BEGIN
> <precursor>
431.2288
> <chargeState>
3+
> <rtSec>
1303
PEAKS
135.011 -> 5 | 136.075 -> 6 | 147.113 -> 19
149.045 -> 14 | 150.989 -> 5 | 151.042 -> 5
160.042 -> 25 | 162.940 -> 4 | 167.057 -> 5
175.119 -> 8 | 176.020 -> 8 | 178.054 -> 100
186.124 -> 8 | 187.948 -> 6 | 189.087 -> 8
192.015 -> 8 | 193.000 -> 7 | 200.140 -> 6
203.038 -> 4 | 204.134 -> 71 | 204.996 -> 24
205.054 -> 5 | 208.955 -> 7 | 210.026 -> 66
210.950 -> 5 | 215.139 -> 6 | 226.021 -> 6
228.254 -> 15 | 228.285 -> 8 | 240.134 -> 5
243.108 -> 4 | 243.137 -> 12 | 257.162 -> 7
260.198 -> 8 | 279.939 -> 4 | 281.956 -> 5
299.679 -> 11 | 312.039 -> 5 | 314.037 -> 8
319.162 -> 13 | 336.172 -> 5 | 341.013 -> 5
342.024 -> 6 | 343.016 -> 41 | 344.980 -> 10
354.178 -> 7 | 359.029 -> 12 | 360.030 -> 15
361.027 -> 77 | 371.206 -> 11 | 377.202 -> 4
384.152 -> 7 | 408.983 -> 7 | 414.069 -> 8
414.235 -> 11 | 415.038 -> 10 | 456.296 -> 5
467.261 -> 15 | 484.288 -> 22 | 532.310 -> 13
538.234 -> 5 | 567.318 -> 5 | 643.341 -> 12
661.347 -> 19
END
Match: KQNLM[Oxidation]EGTNIK [99%]
Formula: C53H94N16O19S | Calculated monoisotopic mass: 1290.6602 Da | Explained intensity: 16% | Cleavages seen: 7 of 10 | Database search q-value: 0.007 | Observed mass: 1290.665 Da
Fragment matches: 147.113 (y1); 240.134 (b2-NH3); 257.162 (b2); 260.198 (y2); 354.178 (b3-NH3); 371.206 (b3); 456.296 (a4); 467.261 (b4-NH3); 484.288 (b4); 532.310 (y5); 643.341 (y6-H2O); 661.347 (y6)

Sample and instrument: Sample: Temnothorax nylanderi. The proteins had been digested by trypsin. The instrument in this experiment was Q Exactive HF; ions were fragmented by HCD.